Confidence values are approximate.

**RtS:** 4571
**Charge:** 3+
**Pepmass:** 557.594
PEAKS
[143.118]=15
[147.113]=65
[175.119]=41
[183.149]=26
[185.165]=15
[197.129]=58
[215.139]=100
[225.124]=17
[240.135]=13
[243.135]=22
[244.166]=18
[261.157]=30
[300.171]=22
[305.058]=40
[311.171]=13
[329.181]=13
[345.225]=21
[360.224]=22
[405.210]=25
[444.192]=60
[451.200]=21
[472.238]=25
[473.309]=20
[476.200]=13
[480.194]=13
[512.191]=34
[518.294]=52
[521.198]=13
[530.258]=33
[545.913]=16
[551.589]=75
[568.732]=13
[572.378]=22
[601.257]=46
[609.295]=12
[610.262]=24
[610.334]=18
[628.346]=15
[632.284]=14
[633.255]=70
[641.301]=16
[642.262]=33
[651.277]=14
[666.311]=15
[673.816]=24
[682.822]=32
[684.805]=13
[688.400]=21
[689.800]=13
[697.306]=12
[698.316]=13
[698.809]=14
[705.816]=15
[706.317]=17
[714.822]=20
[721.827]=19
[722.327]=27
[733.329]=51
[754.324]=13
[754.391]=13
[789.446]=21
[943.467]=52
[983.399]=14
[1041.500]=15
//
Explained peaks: -
Call: not identified

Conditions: In terms of species, the sample is from Mus musculus. Conditions of this sample: material: cerebrospinal fluid. The digesting enzyme was trypsin. The measurements used Q Exactive HF as the mass spectrometer and HCD for fragmentation.